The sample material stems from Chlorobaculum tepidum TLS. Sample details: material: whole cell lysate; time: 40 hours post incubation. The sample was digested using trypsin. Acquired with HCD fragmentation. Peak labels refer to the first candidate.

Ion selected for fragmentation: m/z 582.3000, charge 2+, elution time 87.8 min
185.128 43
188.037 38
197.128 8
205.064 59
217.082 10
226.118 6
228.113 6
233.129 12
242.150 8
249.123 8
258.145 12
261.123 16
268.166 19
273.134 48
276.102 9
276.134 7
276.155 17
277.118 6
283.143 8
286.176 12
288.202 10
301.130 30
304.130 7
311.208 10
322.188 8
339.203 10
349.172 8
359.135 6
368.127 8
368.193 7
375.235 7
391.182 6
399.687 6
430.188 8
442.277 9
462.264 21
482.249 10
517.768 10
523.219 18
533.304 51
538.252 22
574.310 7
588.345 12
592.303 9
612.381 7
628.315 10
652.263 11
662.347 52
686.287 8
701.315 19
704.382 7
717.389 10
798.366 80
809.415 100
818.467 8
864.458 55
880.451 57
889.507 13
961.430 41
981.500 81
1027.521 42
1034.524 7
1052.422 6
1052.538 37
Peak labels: y3 +SDK at 349.172, y4 +I at 462.264, y6 +IE at 704.382, b2 +M[Oxidation]Q at 276.102
Putative IDs:
1. M[Oxidation]QALIEISDK | 90%
PTMs: oxidation on M1; Formula: C49H86N12O18S; Monoisotopic mass: 1162.5904 Da; Intensity explained: 3%; Backbone bonds with an ion: 4 of 9; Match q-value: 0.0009; Protein: Large ribosomal subunit protein bL21 (rplU, Q8KCB8); Location: 1-10; Protein's organism: Chlorobaculum tepidum; Observed mass: 1162.585 Da; Order not shown by the fragments: M1-Q2, A3-L4, I5-E6, S8-K10
Probable second peptide in the scan: GM[Oxidation]YPYFDEK, charge 2, m/z 583.25; its peaks: b2 at 205.064, y2 at 276.155, b3 at 368.127, y3 at 391.182, y4 at 538.252, y5 at 701.315, y6 at 798.366, y7 at 961.430